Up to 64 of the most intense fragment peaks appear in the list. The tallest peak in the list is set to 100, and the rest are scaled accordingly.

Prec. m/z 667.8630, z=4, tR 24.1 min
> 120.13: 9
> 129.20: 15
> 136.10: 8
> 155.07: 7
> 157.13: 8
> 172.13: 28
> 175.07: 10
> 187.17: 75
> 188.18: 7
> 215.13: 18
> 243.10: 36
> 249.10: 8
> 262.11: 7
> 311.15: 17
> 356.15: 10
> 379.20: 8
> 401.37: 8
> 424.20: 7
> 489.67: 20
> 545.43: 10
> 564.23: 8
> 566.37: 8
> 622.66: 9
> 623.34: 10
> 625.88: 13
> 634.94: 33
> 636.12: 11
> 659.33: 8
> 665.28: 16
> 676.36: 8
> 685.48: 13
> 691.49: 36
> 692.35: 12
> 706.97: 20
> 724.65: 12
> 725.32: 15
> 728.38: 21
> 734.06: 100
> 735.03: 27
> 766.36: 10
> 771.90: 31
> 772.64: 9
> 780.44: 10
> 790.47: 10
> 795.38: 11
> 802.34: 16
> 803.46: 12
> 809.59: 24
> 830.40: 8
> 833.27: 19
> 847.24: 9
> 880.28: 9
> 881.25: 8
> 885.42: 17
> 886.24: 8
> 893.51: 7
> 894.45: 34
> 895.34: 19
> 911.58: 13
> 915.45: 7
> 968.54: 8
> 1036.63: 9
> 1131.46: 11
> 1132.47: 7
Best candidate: GNAILQHLNQIPTHSELHTYLIR
Certainty: high, 99%
Next best: n/a
Error: -0.6 ppm | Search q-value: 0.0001 | Taxon: Drosophila melanogaster | Precursor neutral mass: 2667.423 Da
Marked peaks: immonium Y = 136.10 | b2-NH3 = 155.07 | b2 = 172.13 | y1 = 175.07 | a3 = 215.13 | b3 = 243.10 | b4 = 356.15 | y3 = 401.37 | b8++ = 424.20 | y12+++ = 489.67 | b10++ = 545.43 | y4 = 564.23 | y9++ = 566.37 | y10++ = 634.94 | y5 = 665.28 | y11-H2O++ = 676.36 | y11++ = 685.48 | y17+++ = 691.49 | y12++ or y18+++ = 734.06 | y19+++ = 771.90 | y13++ = 790.47 | y6 = 802.34 | y20+++ = 809.59 | b8-NH3 = 830.40 | y21+++ = 833.27 | b8 = 847.24 | y15++ = 911.58 | y7 = 915.45 | y17++ = 1036.63 | y9 = 1131.46 | y9 M+1 = 1132.47

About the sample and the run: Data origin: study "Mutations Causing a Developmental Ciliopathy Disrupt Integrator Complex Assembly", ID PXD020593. The study covers Drosophila melanogaster and Homo sapiens. Sample details: strain: S2. Protease used: trypsin. The measurements were made on Orbitrap Fusion. Fragment tolerance: 0.5 m/z.